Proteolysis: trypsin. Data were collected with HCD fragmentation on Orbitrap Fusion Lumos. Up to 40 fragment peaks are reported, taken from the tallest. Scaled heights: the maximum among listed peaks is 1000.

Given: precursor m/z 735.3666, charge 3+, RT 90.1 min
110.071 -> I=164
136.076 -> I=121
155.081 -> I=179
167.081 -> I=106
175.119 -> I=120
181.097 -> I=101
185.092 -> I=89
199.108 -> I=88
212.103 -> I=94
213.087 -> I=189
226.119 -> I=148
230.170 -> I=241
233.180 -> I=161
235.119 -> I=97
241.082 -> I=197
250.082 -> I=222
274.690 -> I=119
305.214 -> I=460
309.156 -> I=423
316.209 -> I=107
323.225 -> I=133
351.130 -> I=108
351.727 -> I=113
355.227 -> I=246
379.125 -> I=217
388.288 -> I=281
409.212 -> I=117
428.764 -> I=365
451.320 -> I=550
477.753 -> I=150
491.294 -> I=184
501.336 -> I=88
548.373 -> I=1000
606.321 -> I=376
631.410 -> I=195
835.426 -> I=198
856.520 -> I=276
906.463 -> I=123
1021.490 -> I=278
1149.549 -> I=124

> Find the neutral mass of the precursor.
2203.078 Da, i.e. (m/z − 1.00728) × 3.

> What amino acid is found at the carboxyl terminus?
Lysine (K)

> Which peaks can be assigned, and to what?
451.32 → y1 +K[+304.2071]
548.37 → y2 +P
274.69 → y2^2+
477.75 → y6^2+
491.29 → b1 +[+304.2071]-W
606.32 → b2 +D
835.43 → b4 +QT
906.46 → b5 +A
1021.49 → b6 +D
1149.55 → b7 +Q
631.41 → y3-H3PO4
316.21 → y3-H3PO4^2+
351.73 → y4-H3PO4^2+
856.52 → y6-H3PO4
428.76 → y6-H3PO4^2+
155.08 → int PG
181.10 → int TP-H2O
199.11 → int TP
226.12 → int PGA
305.21 → intact tag

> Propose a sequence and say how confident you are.
[+304.2071]-WDQTADQTPGAT[+79.9663]PK[+304.2071], 99%